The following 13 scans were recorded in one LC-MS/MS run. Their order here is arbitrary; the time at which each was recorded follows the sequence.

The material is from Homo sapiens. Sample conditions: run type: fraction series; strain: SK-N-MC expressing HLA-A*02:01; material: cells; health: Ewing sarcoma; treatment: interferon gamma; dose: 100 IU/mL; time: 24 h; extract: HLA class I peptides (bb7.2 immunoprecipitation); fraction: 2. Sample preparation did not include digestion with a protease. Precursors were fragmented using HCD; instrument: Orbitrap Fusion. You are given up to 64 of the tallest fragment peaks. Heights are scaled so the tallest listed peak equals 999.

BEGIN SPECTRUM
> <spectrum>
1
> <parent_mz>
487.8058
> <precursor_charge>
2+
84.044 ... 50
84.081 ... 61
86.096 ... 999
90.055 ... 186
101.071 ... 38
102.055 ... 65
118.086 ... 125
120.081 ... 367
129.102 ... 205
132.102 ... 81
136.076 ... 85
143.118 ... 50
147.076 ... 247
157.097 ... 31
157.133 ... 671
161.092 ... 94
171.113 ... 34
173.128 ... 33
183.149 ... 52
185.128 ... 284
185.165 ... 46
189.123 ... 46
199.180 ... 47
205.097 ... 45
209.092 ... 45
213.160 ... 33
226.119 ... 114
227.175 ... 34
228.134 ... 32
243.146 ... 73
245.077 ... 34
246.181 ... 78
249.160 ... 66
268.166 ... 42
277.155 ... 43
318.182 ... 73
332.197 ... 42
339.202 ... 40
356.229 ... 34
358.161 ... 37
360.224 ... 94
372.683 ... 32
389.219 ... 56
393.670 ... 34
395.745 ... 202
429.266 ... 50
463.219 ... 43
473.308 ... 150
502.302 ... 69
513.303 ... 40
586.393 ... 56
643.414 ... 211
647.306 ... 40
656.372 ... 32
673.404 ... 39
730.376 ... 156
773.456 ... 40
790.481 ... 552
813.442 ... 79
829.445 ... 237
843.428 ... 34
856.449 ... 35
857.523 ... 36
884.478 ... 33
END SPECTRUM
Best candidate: AIFGILNKV
Probability: 99%
Annotated peaks: y1 at 118.086, y2 at 246.181, y3 at 360.224, y4 at 473.308, y5 at 586.393, y6 at 643.414, y7 at 790.481, y7 2+ at 395.745, b2 at 185.128, b3 at 332.197, b4 at 389.219, b5 at 502.302, b8 at 857.523, b8 2+ at 429.266, y7-NH3 at 773.456, a2 at 157.133, internal GI-CO at 143.118, internal GI at 171.113, internal IL-CO at 199.180, internal FG at 205.097, internal IL at 227.175, internal LN at 228.134, internal NK at 243.146, internal IFG at 318.182, internal LNK at 356.229, immonium K-NH3 at 84.081, immonium L/I at 86.096, immonium F at 120.081
Looks chimeric with: YLADPLGVGA, charge 2, m/z 488.26; its peaks: y1 at 90.055, y2 at 147.076, b2 at 277.155, b4 at 463.219, y6 at 513.303, b7 at 730.376, b8 at 829.445
Retention time: 81.8 min

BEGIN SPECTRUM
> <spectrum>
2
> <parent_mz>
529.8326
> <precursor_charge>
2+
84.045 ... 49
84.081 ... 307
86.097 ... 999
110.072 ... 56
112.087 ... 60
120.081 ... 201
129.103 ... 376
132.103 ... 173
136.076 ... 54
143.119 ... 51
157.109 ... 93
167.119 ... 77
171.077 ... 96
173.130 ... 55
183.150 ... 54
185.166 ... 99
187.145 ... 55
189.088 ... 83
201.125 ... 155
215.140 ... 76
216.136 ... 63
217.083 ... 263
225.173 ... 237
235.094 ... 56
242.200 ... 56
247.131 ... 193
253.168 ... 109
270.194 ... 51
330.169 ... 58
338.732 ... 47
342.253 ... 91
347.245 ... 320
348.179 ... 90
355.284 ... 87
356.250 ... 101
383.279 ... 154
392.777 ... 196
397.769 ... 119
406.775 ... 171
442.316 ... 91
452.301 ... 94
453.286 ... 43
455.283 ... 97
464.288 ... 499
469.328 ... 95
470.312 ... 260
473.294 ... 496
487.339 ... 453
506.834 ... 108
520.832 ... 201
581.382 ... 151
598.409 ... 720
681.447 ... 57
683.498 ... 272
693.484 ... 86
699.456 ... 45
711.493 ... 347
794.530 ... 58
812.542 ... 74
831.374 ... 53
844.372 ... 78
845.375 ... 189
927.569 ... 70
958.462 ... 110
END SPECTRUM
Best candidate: RILSKLTDI
Probability: 99%
Annotated peaks: y1 at 132.103, y2 at 247.131, y3 at 348.179, b2 at 270.194, b3 at 383.279, b4 at 470.312, b5 at 598.409, b6 at 711.493, b6 2+ at 356.250, b7 at 812.542, b7 2+ at 406.775, b8 at 927.569, b8 2+ at 464.288, y3-H2O at 330.169, b2-NH3 at 253.168, b4-H2O at 452.301, b4-NH3 at 453.286, b5-NH3 at 581.382, b6-H2O at 693.484, b6-H2O 2+ at 347.245, b7-H2O at 794.530, b7-H2O 2+ at 397.769, b8-H2O 2+ at 455.283, a2 at 242.200, a3 at 355.284, a4 at 442.316, a6 at 683.498, p-H2O 2+ at 520.832, internal LS-CO at 173.130, internal LT-CO at 187.145, internal TD-CO at 189.088, internal LS at 201.125, internal LT at 215.140, internal SK at 216.136, internal TD at 217.083, immonium K-NH3 at 84.081, immonium L/I at 86.097, immonium R-NH3 at 112.087
Retention time: 60.0 min

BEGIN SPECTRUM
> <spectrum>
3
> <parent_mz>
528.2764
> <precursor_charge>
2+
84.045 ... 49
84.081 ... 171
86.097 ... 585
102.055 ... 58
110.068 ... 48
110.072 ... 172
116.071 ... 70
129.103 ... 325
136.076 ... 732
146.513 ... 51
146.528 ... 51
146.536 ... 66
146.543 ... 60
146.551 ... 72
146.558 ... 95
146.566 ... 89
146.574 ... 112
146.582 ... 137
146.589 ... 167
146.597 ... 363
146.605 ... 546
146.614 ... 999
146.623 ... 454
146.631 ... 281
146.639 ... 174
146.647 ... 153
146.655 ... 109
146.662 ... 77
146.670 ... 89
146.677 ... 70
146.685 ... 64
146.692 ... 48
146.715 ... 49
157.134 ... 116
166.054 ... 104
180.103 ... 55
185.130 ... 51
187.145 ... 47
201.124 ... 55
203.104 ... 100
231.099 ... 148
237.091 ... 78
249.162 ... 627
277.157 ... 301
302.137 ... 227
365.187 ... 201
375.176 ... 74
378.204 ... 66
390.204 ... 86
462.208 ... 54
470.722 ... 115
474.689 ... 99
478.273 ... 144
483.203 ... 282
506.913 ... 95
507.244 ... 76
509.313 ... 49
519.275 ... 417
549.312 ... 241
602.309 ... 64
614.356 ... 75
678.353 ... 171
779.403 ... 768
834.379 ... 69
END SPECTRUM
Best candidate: YLTEALKAM(+15.99)
Probability: 99%
Annotated peaks: y1 at 166.054, y2 at 237.091, y3 at 365.187, y4 at 478.273, y5 at 549.312, y6 at 678.353, y7 at 779.403, y7 2+ at 390.204, b2 at 277.157, b3 at 378.204, b4 at 507.244, y6-CH4SO at 614.356, a2 at 249.162, p-H2O 2+ at 519.275, internal TEA at 302.137, immonium E-H2O at 84.045, immonium K-NH3 at 84.081, immonium L/I at 86.097, immonium E at 102.055, immonium Y at 136.076
Retention time: 46.8 min

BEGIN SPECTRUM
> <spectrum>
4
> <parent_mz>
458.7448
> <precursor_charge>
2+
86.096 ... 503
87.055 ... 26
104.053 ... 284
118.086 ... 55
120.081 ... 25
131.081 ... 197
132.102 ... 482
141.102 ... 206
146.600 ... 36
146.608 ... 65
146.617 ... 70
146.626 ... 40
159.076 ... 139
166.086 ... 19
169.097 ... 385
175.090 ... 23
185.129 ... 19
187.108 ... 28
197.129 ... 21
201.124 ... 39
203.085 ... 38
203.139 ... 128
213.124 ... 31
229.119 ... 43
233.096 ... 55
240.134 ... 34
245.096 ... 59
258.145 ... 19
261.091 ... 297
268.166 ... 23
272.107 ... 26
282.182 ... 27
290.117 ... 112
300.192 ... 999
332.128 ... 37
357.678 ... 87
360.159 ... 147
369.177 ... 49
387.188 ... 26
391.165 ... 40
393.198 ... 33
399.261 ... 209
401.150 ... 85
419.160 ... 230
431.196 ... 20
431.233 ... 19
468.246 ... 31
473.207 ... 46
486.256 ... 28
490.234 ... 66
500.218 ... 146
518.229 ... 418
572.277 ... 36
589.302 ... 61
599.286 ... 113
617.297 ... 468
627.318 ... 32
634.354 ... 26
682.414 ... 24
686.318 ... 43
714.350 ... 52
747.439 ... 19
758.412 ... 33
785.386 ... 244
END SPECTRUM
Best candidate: SAMEVVPAL
Probability: 99%
Annotated peaks: y1 at 132.102, y2 at 203.139, y3 at 300.192, y4 at 399.261, y7 at 758.412, b2 at 159.076, b3 at 290.117, b4 at 419.160, b5 at 518.229, b6 at 617.297, b7 at 714.350, b8 at 785.386, y2-H2O at 185.129, y3-H2O at 282.182, b3-H2O at 272.107, b4-H2O at 401.150, b5-H2O at 500.218, b6-H2O at 599.286, a2 at 131.081, a4 at 391.165, a5 at 490.234, a6 at 589.302, internal PA-CO at 141.102, internal PA at 169.097, internal AM-CO at 175.090, internal VP at 197.129, internal EV-CO at 201.124, internal AM at 203.085, internal EV at 229.119, internal ME-CO at 233.096, internal ME at 261.091, internal VPA at 268.166, internal AME at 332.128, internal MEV at 360.159, internal AMEV at 431.196, immonium L/I at 86.096, immonium M at 104.053
Retention time: 82.3 min

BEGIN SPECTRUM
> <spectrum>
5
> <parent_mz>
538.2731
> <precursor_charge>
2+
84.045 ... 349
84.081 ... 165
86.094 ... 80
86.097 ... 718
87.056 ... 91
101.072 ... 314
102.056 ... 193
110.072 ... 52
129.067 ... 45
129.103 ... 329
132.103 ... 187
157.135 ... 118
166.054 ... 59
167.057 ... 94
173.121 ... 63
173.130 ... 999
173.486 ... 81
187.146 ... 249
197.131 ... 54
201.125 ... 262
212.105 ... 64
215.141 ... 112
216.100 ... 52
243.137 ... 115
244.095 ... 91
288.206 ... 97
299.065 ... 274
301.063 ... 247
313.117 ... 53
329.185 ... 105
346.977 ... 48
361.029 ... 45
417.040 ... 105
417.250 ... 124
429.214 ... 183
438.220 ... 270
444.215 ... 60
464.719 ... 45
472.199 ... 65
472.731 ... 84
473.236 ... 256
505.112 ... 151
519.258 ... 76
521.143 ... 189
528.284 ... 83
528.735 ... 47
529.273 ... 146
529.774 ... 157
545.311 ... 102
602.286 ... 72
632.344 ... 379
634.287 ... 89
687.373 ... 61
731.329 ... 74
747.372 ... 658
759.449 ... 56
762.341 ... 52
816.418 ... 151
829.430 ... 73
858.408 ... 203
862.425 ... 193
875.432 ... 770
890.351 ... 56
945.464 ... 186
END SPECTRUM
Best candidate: SLQDSQERL
Probability: 99%
Annotated peaks: y1 at 132.103, y2 at 288.206, y3 at 417.250, y4 at 545.311, y5 at 632.344, y6 at 747.372, y7 at 875.432, y7 2+ at 438.220, b2 at 201.125, b3 at 329.185, b4 at 444.215, b8 2+ at 472.731, y4-NH3 at 528.284, y7-NH3 at 858.408, y7-H2O 2+ at 429.214, a2 at 173.130, p-H2O 2+ at 529.273, internal SQ at 216.100, internal QD at 244.095, immonium E-H2O at 84.045, immonium L/I at 86.097, immonium Q at 101.072, immonium E at 102.056, p-H2O 2+ isotope at 529.774
Looks chimeric with: TLKETNEEL, charge 2, m/z 538.78; its peaks: b2 at 215.141, b6 at 687.373, b7 at 816.418, y7 at 862.425, b8 at 945.464
Retention time: 34.5 min

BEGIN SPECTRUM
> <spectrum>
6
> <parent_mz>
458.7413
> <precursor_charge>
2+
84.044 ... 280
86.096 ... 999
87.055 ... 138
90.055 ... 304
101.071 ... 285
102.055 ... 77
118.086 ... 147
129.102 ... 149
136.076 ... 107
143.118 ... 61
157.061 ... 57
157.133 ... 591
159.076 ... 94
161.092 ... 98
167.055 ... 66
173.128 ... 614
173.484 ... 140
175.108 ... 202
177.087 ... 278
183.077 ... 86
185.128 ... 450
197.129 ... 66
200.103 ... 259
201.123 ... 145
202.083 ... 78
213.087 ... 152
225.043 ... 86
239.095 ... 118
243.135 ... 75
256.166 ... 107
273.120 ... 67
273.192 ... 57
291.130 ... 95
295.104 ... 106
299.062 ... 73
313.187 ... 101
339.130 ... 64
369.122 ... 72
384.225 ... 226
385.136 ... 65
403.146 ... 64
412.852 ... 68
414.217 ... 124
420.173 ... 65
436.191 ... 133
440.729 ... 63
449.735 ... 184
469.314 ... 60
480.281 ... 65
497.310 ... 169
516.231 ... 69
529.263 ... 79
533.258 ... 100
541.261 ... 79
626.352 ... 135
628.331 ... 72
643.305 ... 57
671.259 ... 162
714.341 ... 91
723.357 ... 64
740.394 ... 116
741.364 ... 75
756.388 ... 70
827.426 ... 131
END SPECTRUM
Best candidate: ALAQIENSA
Probability: 99%
Annotated peaks: y1 at 90.055, y2 at 177.087, y3 at 291.130, y4 at 420.173, y5 at 533.258, b2 at 185.128, b3 at 256.166, b4 at 384.225, b5 at 497.310, b6 at 626.352, b7 at 740.394, b8 at 827.426, y2-H2O at 159.076, y3-H2O at 273.120, y4-NH3 at 403.146, y5-NH3 at 516.231, y6-H2O at 643.305, y7-H2O at 714.341, b5-NH3 at 480.281, a2 at 157.133, a5 at 469.314, p-H2O 2+ at 449.735, internal AQ at 200.103, internal NS at 202.083, internal IE at 243.135, internal LAQ at 313.187, immonium E-H2O at 84.044, immonium L/I at 86.096, immonium N at 87.055, immonium Q at 101.071, immonium E at 102.055
Retention time: 48.0 min

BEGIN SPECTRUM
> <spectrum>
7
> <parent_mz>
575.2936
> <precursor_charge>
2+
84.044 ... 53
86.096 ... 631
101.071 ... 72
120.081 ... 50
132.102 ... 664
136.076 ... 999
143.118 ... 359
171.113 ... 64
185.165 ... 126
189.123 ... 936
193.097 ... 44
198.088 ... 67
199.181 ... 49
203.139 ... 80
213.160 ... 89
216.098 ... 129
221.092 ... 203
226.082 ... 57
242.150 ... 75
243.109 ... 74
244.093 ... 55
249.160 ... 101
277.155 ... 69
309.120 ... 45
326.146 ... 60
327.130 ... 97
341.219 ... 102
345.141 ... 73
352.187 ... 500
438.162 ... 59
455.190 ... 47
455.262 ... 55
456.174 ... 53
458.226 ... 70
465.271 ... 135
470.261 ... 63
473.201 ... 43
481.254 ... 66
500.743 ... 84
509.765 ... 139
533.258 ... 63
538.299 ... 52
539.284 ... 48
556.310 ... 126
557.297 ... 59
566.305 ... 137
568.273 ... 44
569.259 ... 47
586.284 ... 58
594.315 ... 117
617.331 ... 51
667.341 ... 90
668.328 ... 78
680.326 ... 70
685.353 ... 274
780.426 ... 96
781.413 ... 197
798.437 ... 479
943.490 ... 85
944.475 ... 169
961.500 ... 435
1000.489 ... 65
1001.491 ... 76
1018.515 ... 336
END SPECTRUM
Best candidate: ILNEFGEGSAL
Probability: 99%
Annotated peaks: y1 at 132.102, y2 at 203.139, y6 at 533.258, y7 at 680.326, b3 at 341.219, b4 at 470.261, b5 at 617.331, y5-H2O at 458.226, a2 at 199.181, immonium E-H2O at 84.044, immonium L/I at 86.096, immonium F at 120.081
Retention time: 80.5 min

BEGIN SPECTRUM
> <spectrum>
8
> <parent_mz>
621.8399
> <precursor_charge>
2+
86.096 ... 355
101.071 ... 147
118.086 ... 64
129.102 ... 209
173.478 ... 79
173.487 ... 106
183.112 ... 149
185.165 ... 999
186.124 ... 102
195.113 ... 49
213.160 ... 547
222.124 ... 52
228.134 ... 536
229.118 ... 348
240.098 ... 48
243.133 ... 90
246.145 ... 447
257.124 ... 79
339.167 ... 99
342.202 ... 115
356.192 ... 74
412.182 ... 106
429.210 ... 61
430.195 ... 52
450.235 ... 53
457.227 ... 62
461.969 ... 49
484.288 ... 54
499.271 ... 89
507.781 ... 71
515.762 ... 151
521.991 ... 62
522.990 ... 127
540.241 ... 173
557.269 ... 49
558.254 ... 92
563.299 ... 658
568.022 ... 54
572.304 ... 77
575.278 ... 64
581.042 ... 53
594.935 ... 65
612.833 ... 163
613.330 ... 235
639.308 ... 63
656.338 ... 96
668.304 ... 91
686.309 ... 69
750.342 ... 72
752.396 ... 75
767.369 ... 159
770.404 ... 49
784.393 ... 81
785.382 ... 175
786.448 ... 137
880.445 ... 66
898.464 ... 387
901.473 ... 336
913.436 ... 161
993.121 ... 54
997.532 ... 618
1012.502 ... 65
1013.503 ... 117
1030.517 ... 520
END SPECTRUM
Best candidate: VLEDGKQQVQV
Probability: 99%
Annotated peaks: y1 at 118.086, y2 at 246.145, y7 at 786.448, y8 at 901.473, y9 at 1030.517, y9 2+ at 515.762, y10 2+ at 572.304, b2 at 213.160, b3 at 342.202, b4 at 457.227, b7 at 770.404, b8 at 898.464, b9 at 997.532, b9 2+ at 499.271, b10 2+ at 563.299, y2-H2O at 228.134, y2-NH3 at 229.118, y9-H2O at 1012.502, b7-H2O at 752.396, b8-H2O at 880.445, a2 at 185.165, p-H2O 2+ at 612.833, p-NH3 2+ at 613.330, internal GK at 186.124, internal LE at 243.133, internal QQ at 257.124, internal QQV at 356.192, internal DGKQ at 429.210, internal EDGK at 430.195, internal KQQV at 484.288, immonium L/I at 86.096, immonium Q at 101.071
Retention time: 38.4 min

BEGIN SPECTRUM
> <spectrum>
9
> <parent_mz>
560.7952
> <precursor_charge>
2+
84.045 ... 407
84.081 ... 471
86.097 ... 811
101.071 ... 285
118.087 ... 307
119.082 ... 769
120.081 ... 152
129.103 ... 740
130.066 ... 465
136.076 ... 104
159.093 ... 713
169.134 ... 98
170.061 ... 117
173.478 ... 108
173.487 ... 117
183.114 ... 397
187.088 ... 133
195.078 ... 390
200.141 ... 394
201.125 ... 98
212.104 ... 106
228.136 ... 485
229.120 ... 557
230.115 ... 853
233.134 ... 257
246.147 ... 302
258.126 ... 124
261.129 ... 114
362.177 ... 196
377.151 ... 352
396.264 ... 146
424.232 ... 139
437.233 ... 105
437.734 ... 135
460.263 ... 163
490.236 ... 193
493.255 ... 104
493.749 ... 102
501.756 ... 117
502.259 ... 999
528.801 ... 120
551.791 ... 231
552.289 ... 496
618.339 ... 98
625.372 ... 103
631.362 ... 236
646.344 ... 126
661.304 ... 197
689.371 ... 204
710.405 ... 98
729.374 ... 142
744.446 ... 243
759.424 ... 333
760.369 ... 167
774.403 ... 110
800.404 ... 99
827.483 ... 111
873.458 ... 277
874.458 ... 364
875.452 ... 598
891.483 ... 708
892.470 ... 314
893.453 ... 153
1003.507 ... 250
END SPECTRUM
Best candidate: TQM(+15.99)IKAWQV
Probability: 99%
Annotated peaks: y1 at 118.087, y2 at 246.147, y5 at 631.362, y6 at 744.446, y7 at 891.483, b2 at 230.115, b3 at 377.151, b4 at 490.236, b5 at 618.339, b6 at 689.371, b7 at 875.452, b8 at 1003.507, b8 2+ at 502.259, y2-H2O at 228.136, y2-NH3 at 229.120, y7-CH4SO at 827.483, y7-NH3 at 874.458, y7-NH3 2+ at 437.734, b2-H2O at 212.104, b6-CH4SO at 625.372, b8-H2O 2+ at 493.255, b8-NH3 2+ at 493.749, p-CH4SO 2+ at 528.801, p-H2O 2+ at 551.791, p-NH3 2+ at 552.289, internal KA at 200.141, internal M(+15.99)I-CO at 233.134, internal AW at 258.126, internal M(+15.99)I at 261.129, internal M(+15.99)IKA at 460.263, immonium Q-NH3 at 84.045, immonium K-NH3 at 84.081, immonium L/I at 86.097, immonium Q at 101.071, immonium W at 159.093
Retention time: 52.0 min

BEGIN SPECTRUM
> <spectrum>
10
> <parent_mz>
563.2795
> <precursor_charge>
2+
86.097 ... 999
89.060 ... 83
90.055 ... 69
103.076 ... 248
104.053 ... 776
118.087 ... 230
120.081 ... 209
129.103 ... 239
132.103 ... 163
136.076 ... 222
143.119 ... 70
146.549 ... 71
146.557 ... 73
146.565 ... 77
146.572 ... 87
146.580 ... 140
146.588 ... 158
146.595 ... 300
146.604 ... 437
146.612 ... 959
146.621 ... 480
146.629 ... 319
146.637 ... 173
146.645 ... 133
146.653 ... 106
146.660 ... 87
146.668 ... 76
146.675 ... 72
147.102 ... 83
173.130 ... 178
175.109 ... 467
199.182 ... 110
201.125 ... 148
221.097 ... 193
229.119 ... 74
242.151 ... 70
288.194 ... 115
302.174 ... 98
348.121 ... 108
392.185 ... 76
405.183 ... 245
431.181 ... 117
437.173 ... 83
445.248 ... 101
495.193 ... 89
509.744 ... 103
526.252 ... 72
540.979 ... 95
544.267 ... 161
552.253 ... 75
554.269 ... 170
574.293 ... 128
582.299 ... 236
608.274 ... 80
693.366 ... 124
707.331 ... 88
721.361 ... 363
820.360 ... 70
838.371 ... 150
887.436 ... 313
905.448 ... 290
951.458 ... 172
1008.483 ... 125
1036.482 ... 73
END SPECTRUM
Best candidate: SLDDIYMIGV
Probability: 99%
Annotated peaks: y1 at 118.087, y2 at 175.109, y3 at 288.194, y5 at 582.299, b2 at 201.125, b4 at 431.181, b5 at 544.267, b6 at 707.331, b7 at 838.371, b8 at 951.458, b9 at 1008.483, b5-H2O at 526.252, b7-H2O at 820.360, a2 at 173.130, internal DIY at 392.185, immonium L/I at 86.097, immonium M at 104.053, immonium Y at 136.076
Retention time: 105.1 min

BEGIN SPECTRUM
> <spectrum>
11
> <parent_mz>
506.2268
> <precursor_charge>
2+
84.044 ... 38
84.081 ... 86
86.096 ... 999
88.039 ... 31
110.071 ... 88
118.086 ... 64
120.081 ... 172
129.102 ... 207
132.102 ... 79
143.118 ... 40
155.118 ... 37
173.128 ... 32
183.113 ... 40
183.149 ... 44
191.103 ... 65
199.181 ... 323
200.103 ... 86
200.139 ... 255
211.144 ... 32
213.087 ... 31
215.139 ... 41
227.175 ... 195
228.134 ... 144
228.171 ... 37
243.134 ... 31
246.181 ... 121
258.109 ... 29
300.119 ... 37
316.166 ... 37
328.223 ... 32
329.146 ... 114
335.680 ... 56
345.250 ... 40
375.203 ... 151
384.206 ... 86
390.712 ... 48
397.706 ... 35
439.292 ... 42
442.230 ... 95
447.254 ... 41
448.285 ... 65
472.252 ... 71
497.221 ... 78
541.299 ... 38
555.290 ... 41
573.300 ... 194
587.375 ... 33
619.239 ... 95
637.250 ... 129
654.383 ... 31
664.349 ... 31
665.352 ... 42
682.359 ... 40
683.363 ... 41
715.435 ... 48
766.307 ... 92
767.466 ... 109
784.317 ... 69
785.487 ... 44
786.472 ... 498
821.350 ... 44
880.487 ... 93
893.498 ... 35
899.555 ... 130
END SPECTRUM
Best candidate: NLFPDSM(+15.99)TA
Probability: 99%
Annotated peaks: y2 at 191.103, y6 at 637.250, y7 at 784.317, b2 at 228.134, b3 at 375.203, b4 at 472.252, b7 at 821.350, y6-H2O at 619.239, y7-H2O at 766.307, a2 at 200.139, p-H2O 2+ at 497.221, internal PDS at 300.119, immonium L/I at 86.096, immonium D at 88.039, immonium F at 120.081
Retention time: 64.8 min

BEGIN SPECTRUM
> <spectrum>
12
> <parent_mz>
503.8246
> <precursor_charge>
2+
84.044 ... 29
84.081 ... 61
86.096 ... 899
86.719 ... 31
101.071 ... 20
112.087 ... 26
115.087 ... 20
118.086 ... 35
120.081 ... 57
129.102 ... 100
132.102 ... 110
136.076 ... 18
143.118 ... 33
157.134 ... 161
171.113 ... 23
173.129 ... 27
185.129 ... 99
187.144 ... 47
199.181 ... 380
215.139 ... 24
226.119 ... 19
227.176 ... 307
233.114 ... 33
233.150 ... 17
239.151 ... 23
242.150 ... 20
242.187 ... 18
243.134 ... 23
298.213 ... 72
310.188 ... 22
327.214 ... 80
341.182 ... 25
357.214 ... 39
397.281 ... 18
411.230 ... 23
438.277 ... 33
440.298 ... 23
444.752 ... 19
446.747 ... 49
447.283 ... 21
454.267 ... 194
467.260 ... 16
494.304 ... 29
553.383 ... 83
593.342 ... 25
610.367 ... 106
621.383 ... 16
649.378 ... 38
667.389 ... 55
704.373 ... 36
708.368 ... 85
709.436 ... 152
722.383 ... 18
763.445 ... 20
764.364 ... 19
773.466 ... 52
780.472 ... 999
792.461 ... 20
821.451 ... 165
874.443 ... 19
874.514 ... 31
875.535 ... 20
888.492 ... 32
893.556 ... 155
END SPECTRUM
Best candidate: ILAVRPPQI
Probability: 99%
Annotated peaks: y1 at 132.102, y3 at 357.214, y4 at 454.267, y5 at 610.367, y6 at 709.436, y7 at 780.472, y8 at 893.556, y8 2+ at 447.283, b2 at 227.176, b3 at 298.213, b4 at 397.281, b5 at 553.383, b8 2+ at 438.277, y2-H2O at 242.150, y2-NH3 at 243.134, y5-NH3 at 593.342, y7-NH3 at 763.445, a2 at 199.181, internal AV-CO at 143.118, internal LA-CO at 157.134, internal AV at 171.113, internal LA at 185.129, internal PQ at 226.119, internal AVR at 327.214, internal LAVR at 440.298, immonium Q-NH3 at 84.044, immonium L/I at 86.096, immonium Q at 101.071, immonium R-NH3 at 112.087
Retention time: 65.0 min

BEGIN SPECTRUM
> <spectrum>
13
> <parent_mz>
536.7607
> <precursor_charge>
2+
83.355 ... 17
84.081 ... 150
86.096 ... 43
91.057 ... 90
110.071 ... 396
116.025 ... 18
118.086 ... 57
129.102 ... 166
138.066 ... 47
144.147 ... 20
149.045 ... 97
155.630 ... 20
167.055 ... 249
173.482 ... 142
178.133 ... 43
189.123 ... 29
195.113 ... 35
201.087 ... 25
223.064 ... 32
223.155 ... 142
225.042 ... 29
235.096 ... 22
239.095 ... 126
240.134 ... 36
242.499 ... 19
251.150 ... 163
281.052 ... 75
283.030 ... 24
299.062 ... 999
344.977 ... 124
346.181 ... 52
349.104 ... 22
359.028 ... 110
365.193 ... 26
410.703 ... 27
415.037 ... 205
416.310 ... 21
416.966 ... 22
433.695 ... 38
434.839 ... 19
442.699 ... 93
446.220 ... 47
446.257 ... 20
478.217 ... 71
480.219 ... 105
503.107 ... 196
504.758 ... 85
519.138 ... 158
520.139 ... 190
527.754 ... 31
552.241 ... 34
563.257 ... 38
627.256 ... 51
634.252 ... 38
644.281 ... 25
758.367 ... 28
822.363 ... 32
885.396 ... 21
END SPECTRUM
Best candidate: HLNDM(+15.99)KEAV
Probability: 99%
Annotated peaks: y1 at 118.086, y2 at 189.123, y4 at 446.257, y7 at 822.363, b2 at 251.150, b3 at 365.193, b4 at 480.219, b5 at 627.256, b7 2+ at 442.699, b8 2+ at 478.217, y7-CH4SO at 758.367, b5-CH4SO at 563.257, b7-H2O 2+ at 433.695, a2 at 223.155, p-CH4SO 2+ at 504.758, p-H2O 2+ at 527.754, immonium K-NH3 at 84.081, immonium L/I at 86.096, immonium H at 110.071
Retention time: 22.4 min